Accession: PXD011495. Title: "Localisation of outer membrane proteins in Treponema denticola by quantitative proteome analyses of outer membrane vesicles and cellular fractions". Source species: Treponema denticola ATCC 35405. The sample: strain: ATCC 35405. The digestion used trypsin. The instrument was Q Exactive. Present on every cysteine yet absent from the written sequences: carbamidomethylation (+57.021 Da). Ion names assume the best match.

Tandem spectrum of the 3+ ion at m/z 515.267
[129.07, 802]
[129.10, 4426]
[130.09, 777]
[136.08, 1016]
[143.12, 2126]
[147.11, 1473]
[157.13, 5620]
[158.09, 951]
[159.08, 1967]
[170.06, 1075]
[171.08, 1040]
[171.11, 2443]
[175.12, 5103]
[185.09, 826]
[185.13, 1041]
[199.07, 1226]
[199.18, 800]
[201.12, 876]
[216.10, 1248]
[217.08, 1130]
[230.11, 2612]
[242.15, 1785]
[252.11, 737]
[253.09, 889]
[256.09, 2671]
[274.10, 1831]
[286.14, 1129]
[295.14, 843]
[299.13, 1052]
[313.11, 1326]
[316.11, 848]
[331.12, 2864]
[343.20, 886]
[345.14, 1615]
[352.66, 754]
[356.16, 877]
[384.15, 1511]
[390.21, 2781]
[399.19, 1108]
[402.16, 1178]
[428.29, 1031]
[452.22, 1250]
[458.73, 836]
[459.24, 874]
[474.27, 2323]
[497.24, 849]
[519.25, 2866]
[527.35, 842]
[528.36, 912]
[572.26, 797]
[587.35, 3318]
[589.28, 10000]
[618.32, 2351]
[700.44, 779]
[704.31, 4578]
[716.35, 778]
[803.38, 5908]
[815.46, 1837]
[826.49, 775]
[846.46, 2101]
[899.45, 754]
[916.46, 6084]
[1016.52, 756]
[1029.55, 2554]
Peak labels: 175.12 y1; 452.22 y3; 589.28 y4; 295.14 y4^2; 704.31 y5; 352.66 y5^2; 803.38 y6; 916.46 y7; 458.73 y7^2; 1029.55 y8; 171.11 b2; 286.14 b3; 158.09 y1-17; 572.26 y4-17; 497.24 b6-18; 143.12 a2; 230.11 int. TGA; 242.15 int. GAI; 256.09 int. GDT-18; 274.10 int. GDT; 331.12 int. GDTG; 343.20 int. TGAI; 345.14 int. DTGA; 136.08 Imm-Y; 459.24 y7^2 isotope
Possible sequences: {"LGDTGAILVDHNYR": "confident, 99%"}
Elemental formula: C67H106N20O22
Share of listed intensity explained: 52%
Bond coverage: 9 of 13
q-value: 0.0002
From protein: Coenzyme A disulfide reductase, putative (TDE_0153, Q73RD6)
Neutral mass: 1542.779 Da
Order taken from the database: L1-G2, T4-A6, N12-Y13
Probable co-eluting peptide: VSLKVPSNVVEGSAR, 3+, precursor 514.63. Ions: 390.21 y4; 428.29 b4; 519.25 y5; 527.35 b5; 618.32 y6